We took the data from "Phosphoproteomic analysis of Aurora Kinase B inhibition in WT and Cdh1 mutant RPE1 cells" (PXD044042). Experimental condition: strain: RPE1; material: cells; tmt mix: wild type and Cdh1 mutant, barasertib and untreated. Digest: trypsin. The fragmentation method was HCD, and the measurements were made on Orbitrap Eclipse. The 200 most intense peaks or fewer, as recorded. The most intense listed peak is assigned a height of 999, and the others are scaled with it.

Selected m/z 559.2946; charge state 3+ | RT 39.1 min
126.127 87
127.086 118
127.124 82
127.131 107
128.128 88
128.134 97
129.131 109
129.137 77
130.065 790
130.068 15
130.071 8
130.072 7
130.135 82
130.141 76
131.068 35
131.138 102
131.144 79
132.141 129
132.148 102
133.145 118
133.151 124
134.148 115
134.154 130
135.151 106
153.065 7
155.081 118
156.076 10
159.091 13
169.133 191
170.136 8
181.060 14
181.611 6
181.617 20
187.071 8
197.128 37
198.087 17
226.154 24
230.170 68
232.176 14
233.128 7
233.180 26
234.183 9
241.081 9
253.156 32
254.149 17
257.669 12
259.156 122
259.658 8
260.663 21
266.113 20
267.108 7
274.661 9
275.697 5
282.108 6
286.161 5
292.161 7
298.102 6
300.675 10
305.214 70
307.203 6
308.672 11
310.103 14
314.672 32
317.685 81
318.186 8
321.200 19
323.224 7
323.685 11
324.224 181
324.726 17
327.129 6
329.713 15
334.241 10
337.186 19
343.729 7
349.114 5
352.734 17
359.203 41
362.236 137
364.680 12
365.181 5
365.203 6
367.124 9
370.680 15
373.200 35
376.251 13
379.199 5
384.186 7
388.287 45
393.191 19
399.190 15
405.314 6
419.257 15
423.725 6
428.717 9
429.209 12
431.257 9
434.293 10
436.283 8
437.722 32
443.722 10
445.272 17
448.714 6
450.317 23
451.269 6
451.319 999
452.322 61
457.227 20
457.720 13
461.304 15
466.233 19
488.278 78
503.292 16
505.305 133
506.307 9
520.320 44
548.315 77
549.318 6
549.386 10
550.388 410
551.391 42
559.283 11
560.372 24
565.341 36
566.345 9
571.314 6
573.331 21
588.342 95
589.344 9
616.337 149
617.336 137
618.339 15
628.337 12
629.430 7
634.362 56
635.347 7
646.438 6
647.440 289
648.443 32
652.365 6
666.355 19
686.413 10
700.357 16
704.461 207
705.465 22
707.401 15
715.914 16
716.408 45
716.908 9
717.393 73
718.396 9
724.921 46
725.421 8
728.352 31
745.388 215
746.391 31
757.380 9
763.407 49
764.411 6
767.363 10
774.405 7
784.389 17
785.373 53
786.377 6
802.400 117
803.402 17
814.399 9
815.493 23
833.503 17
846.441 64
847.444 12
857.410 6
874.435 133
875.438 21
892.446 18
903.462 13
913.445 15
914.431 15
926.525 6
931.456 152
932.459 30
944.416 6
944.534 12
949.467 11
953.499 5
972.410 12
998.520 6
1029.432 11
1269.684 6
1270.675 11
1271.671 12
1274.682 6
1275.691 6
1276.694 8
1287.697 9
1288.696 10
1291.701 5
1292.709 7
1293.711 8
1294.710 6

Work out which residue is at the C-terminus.
Lysine [K].

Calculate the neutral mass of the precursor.
1674.862 Da, from (m/z − 1.00728) × 3.

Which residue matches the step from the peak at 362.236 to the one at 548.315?
It works out to 186.079, which fits tryptophan (W) (residue mass 186.079).

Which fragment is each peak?
y1+ at 451.32, y2+ at 550.39, y3+ at 647.44, b4-H3PO4+ at 745.39, y4+ at 704.46, internal-PV-CO at 169.13, y3++ at 324.22, b6-H3PO4+ at 931.46, b1+ at 362.24, b5-H3PO4+ at 874.44, reporter at 134.15, reporter at 132.14, reporter at 133.15, reporter at 133.15, internal-GP-CO at 127.09, internal-GP at 155.08, reporter at 134.15, reporter at 129.13, reporter at 127.13, reporter at 135.15, reporter at 132.15, reporter at 131.14, reporter at 128.13, reporter at 128.13, reporter at 126.13, reporter at 127.12, reporter at 130.14, reporter at 131.14, b2+ at 548.32, reporter at 129.14, reporter at 130.14, whole tag at 305.21, y1+ isotope at 452.32, a2+ at 520.32, y2+ isotope at 551.39, internal-PV at 197.13, y3+ isotope at 648.44, b4-H3PO4+ isotope at 746.39, b6-H3PO4+ isotope at 932.46, y5-H2O+ at 815.49, y4+ isotope at 705.47, b5-H3PO4+ isotope at 875.44, y5+ at 833.50, y4++ at 352.73, internal-GPV at 254.15, y3++ isotope at 324.73, W immonium at 159.09, b5+ at 972.41, y6-NH3+ at 944.53, b6+ at 1029.43, a1+ at 334.24, y1-NH3+ at 434.29, internal-EG at 187.07, internal-PV-CO isotope at 170.14, y3-H2O+ at 629.43, b2+ isotope at 549.32, a5+ at 944.42, y2++ at 275.70

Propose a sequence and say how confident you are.
(tmtpro)-GWS(ph)QEGPVK(tmtpro)
ID confidence: very high, 99%

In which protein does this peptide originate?
182 kDa tankyrase-1-binding protein (TNKS1BP1, Q9C0C2), residues 219 to 227.

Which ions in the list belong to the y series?
y1, y2, y3, y4 and y5.

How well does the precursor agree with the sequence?
The error is -0.5 ppm relative to the theoretical m/z of 559.2949.

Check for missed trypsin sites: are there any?
There are none.